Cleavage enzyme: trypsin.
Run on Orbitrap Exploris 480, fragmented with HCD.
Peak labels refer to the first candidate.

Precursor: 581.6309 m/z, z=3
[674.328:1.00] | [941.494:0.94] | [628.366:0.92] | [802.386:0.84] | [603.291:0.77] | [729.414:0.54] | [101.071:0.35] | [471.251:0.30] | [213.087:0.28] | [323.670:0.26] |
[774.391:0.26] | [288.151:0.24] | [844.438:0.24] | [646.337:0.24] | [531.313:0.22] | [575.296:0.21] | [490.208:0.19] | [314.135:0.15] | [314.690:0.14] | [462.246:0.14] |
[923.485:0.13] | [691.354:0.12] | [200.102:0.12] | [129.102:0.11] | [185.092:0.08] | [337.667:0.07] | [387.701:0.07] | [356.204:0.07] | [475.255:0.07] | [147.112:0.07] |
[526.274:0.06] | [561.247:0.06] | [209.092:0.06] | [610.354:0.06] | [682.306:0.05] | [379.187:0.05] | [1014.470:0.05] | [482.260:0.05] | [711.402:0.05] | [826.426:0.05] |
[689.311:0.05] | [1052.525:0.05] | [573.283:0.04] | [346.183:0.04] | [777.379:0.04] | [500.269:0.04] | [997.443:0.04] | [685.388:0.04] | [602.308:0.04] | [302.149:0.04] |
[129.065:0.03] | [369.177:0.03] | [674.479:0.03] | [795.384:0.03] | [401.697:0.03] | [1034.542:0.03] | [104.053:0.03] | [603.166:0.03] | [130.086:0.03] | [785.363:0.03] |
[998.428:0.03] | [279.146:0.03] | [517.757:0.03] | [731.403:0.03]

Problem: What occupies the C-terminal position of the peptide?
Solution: Lysine, written K.

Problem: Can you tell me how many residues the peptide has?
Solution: Length: 16 residues.

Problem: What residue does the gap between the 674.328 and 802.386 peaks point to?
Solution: Spacing 128.058 -> glutamine (Q), residue mass 128.059.

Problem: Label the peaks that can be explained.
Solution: 147.11 [y(1)], 531.31 [y(5)], 628.37 [y(6)], 314.69 [y(6)++], 729.41 [y(7)], 844.44 [y(8)], 941.49 [y(9)], 471.25 [y(9)++], 288.15 [b(2)], 490.21 [b(4)], 603.29 [b(5)], 302.15 [b(5)++], 674.33 [b(6)], 337.67 [b(6)++], 802.39 [b(7)], 401.70 [b(7)++], 1014.47 [b(9)], 129.10 [y(1)-H2O], 130.09 [y(1)-NH3], 610.35 [y(6)-H2O], 711.40 [y(7)-H2O], 356.20 [y(7)-H2O++], 826.43 [y(8)-H2O], 923.49 [y(9)-H2O], 462.25 [y(9)-H2O++], 1052.53 [y(10)-NH3], 526.27 [y(10)-H2O++], 785.36 [b(7)-NH3], 997.44 [b(9)-NH3], 575.30 [a(5)], 646.34 [a(6)], 774.39 [a(7)], 185.09 [int(PS)], 200.10 [int(AQ)], 213.09 [int(PD)], 314.14 [int(PDT)], 369.18 [int(PPSS)], 482.26 [int(PPSSI)], 101.07 [imm Q], 104.05 [imm M]

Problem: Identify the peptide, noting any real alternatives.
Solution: MRDSIAQPDTPPSSIK (99%)

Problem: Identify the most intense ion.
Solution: The ion observed at m/z 674.328 is b(6). It represents the first 6 residues (MRDSIA), charge 1+.

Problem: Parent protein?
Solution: Flotillin-like protein FloA (floA, B2UQ16), residues 334 to 349.

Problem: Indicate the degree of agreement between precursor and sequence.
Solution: The deviation from the calculated m/z of 581.6296 is +2.3 ppm.